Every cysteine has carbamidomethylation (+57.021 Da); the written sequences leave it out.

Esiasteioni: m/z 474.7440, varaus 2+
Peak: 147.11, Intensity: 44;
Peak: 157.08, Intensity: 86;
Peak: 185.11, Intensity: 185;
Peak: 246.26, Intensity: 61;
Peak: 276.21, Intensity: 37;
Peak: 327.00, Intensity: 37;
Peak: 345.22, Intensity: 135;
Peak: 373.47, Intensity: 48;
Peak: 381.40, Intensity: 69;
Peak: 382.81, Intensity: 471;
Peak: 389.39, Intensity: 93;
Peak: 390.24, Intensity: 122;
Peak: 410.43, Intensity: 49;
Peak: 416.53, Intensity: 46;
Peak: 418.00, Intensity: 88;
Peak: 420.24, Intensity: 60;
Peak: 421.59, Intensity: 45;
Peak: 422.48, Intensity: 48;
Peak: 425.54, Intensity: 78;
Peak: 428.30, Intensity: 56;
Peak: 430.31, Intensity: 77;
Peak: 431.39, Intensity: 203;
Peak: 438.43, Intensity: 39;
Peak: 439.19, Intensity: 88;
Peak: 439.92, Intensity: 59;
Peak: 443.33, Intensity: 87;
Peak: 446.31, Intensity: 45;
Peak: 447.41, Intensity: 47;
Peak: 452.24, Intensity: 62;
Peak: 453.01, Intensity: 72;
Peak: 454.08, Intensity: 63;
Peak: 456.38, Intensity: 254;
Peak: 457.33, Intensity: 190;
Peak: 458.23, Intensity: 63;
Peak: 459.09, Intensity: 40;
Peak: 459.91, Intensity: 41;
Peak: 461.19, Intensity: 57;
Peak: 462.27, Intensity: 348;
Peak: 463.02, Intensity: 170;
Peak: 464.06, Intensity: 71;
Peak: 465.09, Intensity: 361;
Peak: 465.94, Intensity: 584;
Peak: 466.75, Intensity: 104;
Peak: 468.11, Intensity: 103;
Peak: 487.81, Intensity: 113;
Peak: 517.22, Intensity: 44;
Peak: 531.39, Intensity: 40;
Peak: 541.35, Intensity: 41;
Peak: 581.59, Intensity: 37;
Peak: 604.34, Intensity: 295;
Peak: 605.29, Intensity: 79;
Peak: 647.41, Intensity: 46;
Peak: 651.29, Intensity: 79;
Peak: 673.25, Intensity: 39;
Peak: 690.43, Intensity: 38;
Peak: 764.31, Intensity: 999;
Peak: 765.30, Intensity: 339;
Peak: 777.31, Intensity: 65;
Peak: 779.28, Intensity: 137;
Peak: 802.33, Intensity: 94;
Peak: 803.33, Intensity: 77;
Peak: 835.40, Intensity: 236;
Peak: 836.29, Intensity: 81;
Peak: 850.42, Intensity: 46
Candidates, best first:
#1 IACSQLEK | 99%
Modifications: only the fixed ones | Calculated monoisotopic mass: 947.4746 Da | Precursor error: -1.2 ppm | Matched intensity: 48% | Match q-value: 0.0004 | Precursor neutral mass: 947.473 Da | Stretches of unproven order: none
Interpreted peaks: 764.31 = y6, 465.94 = precursor-H2O++, 382.81 = y6++, 765.30 = y6 isotope, 604.34 = y5, 835.40 = y7, 185.11 = b2, 345.22 = b3, 802.33 = b7, 389.39 = y3, 157.08 = a2, 836.29 = y7 isotope, 605.29 = y5 isotope, 517.22 = y4, 147.11 = y1, 673.25 = b6, 276.21 = y2

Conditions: The sample derives from Magallana gigas. Recorded for this sample: material: gill mitochondria; extract: phosphoprotein-enriched mitochondrial proteins. The sample was digested using trypsin. MS2 fragmentation method: CID. Fragments were measured at unit resolution, so match them within 0.5 m/z.